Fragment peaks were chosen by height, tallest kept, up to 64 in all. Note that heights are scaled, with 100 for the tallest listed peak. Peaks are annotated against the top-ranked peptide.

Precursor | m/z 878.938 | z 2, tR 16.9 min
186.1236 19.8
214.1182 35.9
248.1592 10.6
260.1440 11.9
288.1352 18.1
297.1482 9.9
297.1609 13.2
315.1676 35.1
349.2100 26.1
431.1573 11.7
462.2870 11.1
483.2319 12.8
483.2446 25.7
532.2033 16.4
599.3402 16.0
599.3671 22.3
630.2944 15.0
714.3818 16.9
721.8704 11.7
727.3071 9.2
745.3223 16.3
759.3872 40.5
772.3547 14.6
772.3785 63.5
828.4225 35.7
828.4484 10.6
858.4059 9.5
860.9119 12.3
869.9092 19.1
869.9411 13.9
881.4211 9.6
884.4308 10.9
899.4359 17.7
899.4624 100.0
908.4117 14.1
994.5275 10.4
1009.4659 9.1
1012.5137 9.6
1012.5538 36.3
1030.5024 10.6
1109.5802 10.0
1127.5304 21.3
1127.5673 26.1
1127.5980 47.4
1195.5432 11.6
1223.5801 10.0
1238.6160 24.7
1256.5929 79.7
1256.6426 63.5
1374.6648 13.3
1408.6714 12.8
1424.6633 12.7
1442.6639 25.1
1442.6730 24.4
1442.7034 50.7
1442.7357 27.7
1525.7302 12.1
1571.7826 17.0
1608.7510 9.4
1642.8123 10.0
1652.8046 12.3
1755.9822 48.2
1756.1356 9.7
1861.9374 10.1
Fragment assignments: y8 at 899.4624, y11 at 1256.5929, y13^2 at 772.3785, y12 at 1442.7034, y9 at 1012.5538, b2 at 214.1182, y7 at 828.4225, b3 at 315.1676, y10 at 1127.5673, y3 at 349.2100, y11-H2O at 1238.6160, a2 at 186.1236, precursor-H2O^2 at 869.9092, TW internal at 288.1352, y6 at 714.3818, TWED internal at 532.2033, b6 at 745.3223, y5 at 599.3402, b5 at 630.2944, b3-H2O at 297.1609, b4-H2O at 483.2319, b12 at 1408.6714, y12-H2O at 1424.6633, y13-H2O at 1525.7302, WED internal at 431.1573, y4 at 462.2870, y2 at 248.1592, y9-H2O at 994.5275, y10-H2O at 1109.5802, y14 at 1642.8123, b7 at 858.4059, b6-H2O at 727.3071
Proposed peptide: NVTWEDIANDHLTTK (confidence 0.99)
PTMs: none; Chemical formula: C76H117N21O27; Explained intensity: 57%; Backbone bonds with an ion: 13 of 14

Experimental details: The digestion used trypsin. Instrument for these spectra: Q Exactive HF.